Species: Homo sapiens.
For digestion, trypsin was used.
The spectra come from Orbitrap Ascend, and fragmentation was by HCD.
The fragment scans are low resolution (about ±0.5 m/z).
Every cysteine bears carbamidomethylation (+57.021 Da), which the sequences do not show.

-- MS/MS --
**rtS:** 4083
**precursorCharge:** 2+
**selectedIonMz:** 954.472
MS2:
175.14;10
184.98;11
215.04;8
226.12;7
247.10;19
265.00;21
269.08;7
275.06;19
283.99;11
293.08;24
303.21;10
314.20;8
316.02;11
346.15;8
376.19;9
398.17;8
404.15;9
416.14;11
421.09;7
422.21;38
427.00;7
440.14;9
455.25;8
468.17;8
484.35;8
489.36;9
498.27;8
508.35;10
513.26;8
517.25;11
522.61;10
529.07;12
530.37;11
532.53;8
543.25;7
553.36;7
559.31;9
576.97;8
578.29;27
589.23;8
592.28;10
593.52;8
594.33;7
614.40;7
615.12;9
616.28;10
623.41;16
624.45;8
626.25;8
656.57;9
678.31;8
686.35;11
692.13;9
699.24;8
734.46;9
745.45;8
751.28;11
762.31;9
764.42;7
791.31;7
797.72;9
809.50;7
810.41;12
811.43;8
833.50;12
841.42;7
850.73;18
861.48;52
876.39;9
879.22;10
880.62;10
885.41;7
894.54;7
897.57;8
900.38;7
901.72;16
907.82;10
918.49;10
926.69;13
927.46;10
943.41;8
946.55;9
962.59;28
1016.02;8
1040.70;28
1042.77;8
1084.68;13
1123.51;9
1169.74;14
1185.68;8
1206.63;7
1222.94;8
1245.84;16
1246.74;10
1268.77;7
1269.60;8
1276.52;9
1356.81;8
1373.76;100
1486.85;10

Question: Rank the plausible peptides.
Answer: EYEIPSNLTPADVFFR(+10) - 99%

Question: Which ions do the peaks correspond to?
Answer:
184.98: y1
265.00: a2
275.06: b2-H2O
293.08: b2
314.20: y2-H2O
404.15: b3-H2O
422.21: b3
517.25: b4-H2O
578.29: y4
614.40: b5-H2O
764.42: y6
833.50: b7
861.48: y7
946.55: b8
962.59: y8
1276.52: y11
1356.81: y12-NH3
1373.76: y12
1486.85: y13

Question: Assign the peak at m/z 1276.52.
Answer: What appears at m/z 1276.52 is y11, namely the last 11 residues (SNLTPADVFFR), charge 1+.

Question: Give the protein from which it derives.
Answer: Nuclear pore complex protein Nup133 (NUP133, Q8WUM0), residues 676 to 691.